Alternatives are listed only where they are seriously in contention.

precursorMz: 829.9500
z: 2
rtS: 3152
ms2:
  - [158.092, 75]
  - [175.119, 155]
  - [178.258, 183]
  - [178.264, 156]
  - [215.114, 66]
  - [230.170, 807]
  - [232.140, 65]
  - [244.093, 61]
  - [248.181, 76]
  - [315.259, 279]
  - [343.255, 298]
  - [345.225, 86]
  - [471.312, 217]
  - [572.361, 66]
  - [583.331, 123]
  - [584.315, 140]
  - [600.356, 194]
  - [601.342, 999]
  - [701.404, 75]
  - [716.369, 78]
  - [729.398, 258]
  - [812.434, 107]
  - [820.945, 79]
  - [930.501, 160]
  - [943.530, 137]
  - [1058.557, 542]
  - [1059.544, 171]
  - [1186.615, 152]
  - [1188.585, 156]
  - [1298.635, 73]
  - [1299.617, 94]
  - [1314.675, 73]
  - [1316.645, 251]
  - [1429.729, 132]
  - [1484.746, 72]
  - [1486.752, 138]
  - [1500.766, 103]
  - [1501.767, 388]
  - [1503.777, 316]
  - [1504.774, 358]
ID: [+229.1629]-LQEETLDQQLGR
How sure: very strong
Also possible: -
Elemental formula: C67[13C]4H120N19[15N]O25 | Monoisotopic mass: 1657.8838 Da | Mass error: +1.0 ppm | Matched intensity: 76% | Cleavages seen: 10 of 11 | Stretches of unproven order: T5-L6
Ion assignments: 158.092 = y1-NH3+, 175.119 = y1+, 215.114 = y2-NH3+, 230.170 = intact tag, 232.140 = y2+, 244.093 = internal DQ, 315.259 = a1+, 343.255 = b1+, 345.225 = y3+, 471.312 = b2+, 572.361 = a3+, 583.331 = b3-NH3+, 584.315 = y5-NH3+, 600.356 = b3+, 601.342 = y5+, 701.404 = a4+, 716.369 = y6+, 729.398 = b4+, 812.434 = b5-H2O+, 820.945 = parent-H2O++, 930.501 = y8+, 943.530 = b6+, 1058.557 = b7+, 1059.544 = y9+, 1186.615 = b8+, 1188.585 = y10+, 1298.635 = y11-H2O+, 1299.617 = y11-NH3+, 1314.675 = b9+, 1316.645 = y11+

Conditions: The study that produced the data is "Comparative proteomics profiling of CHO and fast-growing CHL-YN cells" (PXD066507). Organism of origin: Cricetulus griseus. Cleaved with trypsin. These are HCD spectra acquired on Orbitrap Fusion Lumos.